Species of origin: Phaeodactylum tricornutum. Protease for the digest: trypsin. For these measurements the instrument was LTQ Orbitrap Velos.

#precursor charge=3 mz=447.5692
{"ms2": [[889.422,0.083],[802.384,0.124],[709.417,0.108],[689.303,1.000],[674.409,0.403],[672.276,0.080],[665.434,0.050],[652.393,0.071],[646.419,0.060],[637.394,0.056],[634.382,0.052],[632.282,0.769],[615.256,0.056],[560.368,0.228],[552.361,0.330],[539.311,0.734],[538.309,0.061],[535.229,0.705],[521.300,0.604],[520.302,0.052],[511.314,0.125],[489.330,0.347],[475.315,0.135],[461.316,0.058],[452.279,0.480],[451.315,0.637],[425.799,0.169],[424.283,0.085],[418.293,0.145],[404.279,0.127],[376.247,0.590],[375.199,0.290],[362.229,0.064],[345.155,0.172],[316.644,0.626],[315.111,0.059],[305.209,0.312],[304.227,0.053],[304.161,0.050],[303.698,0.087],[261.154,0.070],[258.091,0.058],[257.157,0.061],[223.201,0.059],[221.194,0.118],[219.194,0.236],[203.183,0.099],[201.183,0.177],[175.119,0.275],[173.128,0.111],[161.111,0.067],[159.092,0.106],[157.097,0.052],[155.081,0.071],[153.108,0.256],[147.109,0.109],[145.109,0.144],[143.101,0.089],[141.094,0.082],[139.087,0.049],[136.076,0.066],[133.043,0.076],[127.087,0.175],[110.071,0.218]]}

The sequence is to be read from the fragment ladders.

From precursor m/z 447.5692 and charge 3+, the neutral mass comes to 1339.686 Da.

y-ion ladder, read starting at the C-terminus, from H2O plus a proton (19.018):
y1 175.119: +156.101 = R
y2 304.161: +129.042 = E
y3 375.199: +71.038 = A
y4 535.229: +160.030 = C(+57.02)
y5 632.282: +97.053 = P
y6 689.303: +57.021 = G
y7 802.384: +113.081 = L/I
y8 889.422: +87.038 = S
From the last y ion to the intact peptide (MH+): 451.27 = F with the terminal +304.21

b series, read from the N-terminus, starting from a proton (1.007):
b1 452.279: +451.272 = F with the terminal +304.21
b2 539.311: +87.032 = S
b3 652.393: +113.082 = L/I
b4 709.417: +57.024 = G

Peptide: (+304.21)-FSLGPC(+57.02)AER | calculated mass: 1339.686 Da. These steps cannot tell L from I.

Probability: 99%
Assigned peaks: {"127.087": "int(GP-28)", "133.043": "immonium C(cam)", "155.081": "int(GP)", "175.119": "y1", "258.091": "int(PC(+57.02))", "304.161": "y2", "315.111": "int(GPC(+57.02))", "316.644": "y5^2", "345.155": "y6^2", "375.199": "y3", "424.283": "a1", "452.279": "b1", "511.314": "a2", "521.300": "b2-18", "535.229": "y4", "539.311": "b2", "615.256": "y5-17", "632.282": "y5", "634.382": "b3-18", "652.393": "b3", "672.276": "y6-17", "689.303": "y6", "709.417": "b4", "802.384": "y7", "889.422": "y8"}